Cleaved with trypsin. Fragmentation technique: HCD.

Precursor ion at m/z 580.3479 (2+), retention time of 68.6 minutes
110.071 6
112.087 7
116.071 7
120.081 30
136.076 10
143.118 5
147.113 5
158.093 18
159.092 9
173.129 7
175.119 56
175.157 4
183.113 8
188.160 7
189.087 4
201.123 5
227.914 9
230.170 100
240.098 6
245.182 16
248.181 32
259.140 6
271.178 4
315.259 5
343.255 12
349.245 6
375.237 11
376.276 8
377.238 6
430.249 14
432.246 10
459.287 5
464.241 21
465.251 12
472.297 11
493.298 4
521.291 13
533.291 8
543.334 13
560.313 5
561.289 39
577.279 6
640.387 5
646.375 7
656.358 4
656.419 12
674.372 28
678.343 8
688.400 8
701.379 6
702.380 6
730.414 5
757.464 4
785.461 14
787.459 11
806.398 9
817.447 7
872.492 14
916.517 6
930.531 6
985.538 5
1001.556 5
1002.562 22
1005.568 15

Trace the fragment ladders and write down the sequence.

Precursor: m/z 580.3479; charge: 2+; neutral mass: 1158.681 Da.

In the y series, reading runs from the C-terminus and begins at water plus a proton (19.018):
y1 175.119: +156.101 = R
y3 375.237: +200.118 = a gap consistent with L/I + S, or T + V
y? 688.400: +313.163 = an unread stretch
y? 817.447: +129.047 = E
Mass difference, last y ion to MH+: 342.24 = L/I with the terminal +229.16

b ions, from the N-terminus, starting at a proton (1.007):
b1 343.255: +342.248 = L/I with the terminal +229.16
b2 472.297: +129.042 = E
b3 543.334: +71.037 = A
b4 656.419: +113.085 = L/I
b5 785.461: +129.042 = E
b6 872.492: +87.031 = S
Beyond the last b ion, up to the whole peptide (MH+, less water): 269.19 = a gap consistent with L/I + R

b 872.492 plus y 175.119 differs from the neutral mass plus two protons by 113.08 = L/I

The peptide comes out as (tmt)-LEALESLR, calculated mass 1158.681 Da. The mass differences alone cannot distinguish L from I.

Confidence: secure, 99%
Peaks accounted for: 175.119 [y1]; 375.237 [y3]; 688.400 [y6]; 817.447 [y7]; 343.255 [b1]; 472.297 [b2]; 543.334 [b3]; 656.419 [b4]; 785.461 [b5]; 872.492 [b6]; 158.093 [y1-17]; 271.178 [y2-17]; 315.259 [a1]; 757.464 [a5]; 112.087 [imm R-17]; 230.170 [whole tag]